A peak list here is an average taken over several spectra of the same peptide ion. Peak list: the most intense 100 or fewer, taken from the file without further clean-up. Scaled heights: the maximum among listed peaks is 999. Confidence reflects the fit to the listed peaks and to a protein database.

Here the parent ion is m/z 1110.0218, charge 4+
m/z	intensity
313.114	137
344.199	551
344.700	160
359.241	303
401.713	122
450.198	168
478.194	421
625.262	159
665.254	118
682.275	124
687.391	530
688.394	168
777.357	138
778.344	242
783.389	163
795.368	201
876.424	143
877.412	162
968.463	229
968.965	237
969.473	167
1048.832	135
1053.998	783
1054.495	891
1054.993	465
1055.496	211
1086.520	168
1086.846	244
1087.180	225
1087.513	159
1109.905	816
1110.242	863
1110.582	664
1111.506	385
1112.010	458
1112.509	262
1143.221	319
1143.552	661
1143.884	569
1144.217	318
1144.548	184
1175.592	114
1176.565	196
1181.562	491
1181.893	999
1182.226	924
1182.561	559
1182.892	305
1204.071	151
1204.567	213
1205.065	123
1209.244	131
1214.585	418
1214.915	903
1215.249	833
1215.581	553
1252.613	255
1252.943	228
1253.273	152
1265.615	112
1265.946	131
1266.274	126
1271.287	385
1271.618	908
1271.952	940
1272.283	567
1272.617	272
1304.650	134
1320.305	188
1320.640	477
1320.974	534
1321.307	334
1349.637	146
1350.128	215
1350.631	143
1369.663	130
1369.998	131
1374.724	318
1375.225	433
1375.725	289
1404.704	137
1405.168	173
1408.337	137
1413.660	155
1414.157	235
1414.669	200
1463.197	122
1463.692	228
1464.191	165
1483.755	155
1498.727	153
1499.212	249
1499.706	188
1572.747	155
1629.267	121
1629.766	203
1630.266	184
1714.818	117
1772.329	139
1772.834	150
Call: NTDFFGLVDGLN[Deamidated]FAVQYQGKN[Deamidated]GNPSGEGFTSGVTNN[Deamidated]GRDALR
Match probability: 98%
Calculated monoisotopic mass: 4436.0582 Da | Share of listed intensity explained: 35% | Protein match: Outer membrane porin C (ompC, P06996) | Location: 154-195 | Taxon: Escherichia coli | Order taken from the database: N1-D3, V8-D9, G10-F13, Y17-Q18, G19-N21, G22-N23, P24-S25, G26-E27, G28-N35, G37-D39, A40-R42
Fragment assignments: 359.241 is y(3) +ALR; 687.391 is y(6) +GRD; 344.199 is y(6)²⁺; 401.713 is y(7)²⁺ +N[Deamidated]; 783.389 is y(15)²⁺; 876.424 is y(17)²⁺ +GE; 968.463 is y(19)²⁺ +PS; 1053.998 is y(21)²⁺ +GN; 1204.071 is y(24)²⁺ +GKN[Deamidated]; 1349.637 is y(26)²⁺ +YQ; 1413.660 is y(27)²⁺ +Q; 1463.197 is y(28)²⁺ +V; 1498.727 is y(29)²⁺ +A; 1714.818 is y(33)²⁺; 1252.613 is y(36)³⁺ +LVD; 1369.663 is y(39)³⁺ +FFG; 478.194 is b(4); 625.262 is b(5) +F; 682.275 is b(6) +G; 795.368 is b(7) +L; 1405.168 is y(27)-NH3²⁺; 313.114 is b(3)-H2O; 665.254 is b(6)-NH3; 777.357 is b(7)-H2O; 778.344 is b(7)-NH3; 877.412 is b(8)-NH3; 450.198 is a(4); 344.700 is y(6)²⁺ 13C; 688.394 is y(6) 13C; 968.965 is y(19)²⁺ 13C; 969.473 is y(19)²⁺ 13C2; 1054.495 is y(21)²⁺ 13C; 1054.993 is y(21)²⁺ 13C2; 1055.496 is y(21)²⁺ 13C3; 1204.567 is y(24)²⁺ 13C; 1205.065 is y(24)²⁺ 13C2; 1252.943 is y(36)³⁺ 13C; 1253.273 is y(36)³⁺ 13C2; 1350.128 is y(26)²⁺ 13C; 1350.631 is y(26)²⁺ 13C2; 1369.998 is y(39)³⁺ 13C; 1414.157 is y(27)²⁺ 13C; 1414.669 is y(27)²⁺ 13C2; 1463.692 is y(28)²⁺ 13C; 1464.191 is y(28)²⁺ 13C2; 1499.212 is y(29)²⁺ 13C; 1499.706 is y(29)²⁺ 13C2

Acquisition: Source species: Escherichia coli. Method used for fragmentation: HCD.